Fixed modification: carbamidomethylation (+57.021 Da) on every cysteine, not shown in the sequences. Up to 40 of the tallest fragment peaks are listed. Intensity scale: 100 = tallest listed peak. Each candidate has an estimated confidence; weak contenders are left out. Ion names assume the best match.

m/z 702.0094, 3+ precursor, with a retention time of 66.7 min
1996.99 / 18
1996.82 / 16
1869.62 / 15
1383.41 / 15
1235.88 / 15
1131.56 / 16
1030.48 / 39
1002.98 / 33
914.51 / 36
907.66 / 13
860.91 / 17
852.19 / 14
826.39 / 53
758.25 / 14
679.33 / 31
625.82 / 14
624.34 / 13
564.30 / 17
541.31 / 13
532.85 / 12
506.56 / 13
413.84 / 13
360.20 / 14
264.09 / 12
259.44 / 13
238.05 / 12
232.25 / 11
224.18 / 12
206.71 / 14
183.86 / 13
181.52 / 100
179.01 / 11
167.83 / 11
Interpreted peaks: 541.31 is b5, 564.30 is y6, 679.33 is y7, 826.39 is y8, 914.51 is b8, 1002.98 is y18 2+, 1030.48 is y10, 1131.56 is b10
Candidate peptides: {"VGDLRPYLCGFFDTTSGAK": "fairly confident"}
Calculated monoisotopic mass: 2103.0095 Da
Mass error: -1.5 ppm
Share of listed intensity explained: 36%
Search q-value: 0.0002
Organism: Chlamydomonas reinhardtii
Neutral mass: 2103.006 Da

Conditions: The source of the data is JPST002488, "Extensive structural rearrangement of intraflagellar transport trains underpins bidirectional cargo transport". The sample was taken from Chlamydomonas reinhardtii. Recorded for this sample: strain: CC-4422 (dhc1b-3, mt+); genotype: dhc1b-3 temperature-sensitive dynein-2 heavy chain mutant; material: cilia; treatment: 34 °C for 10 hours, in situ DSSO cross-linking; medium: Tris-acetate-phosphate (TAP); extract: DSSO cross-linked peptides, size exclusion chromatography fraction; fraction: SEC C4. The protein sample was treated with trypsin for digestion. Instrument = Orbitrap Eclipse.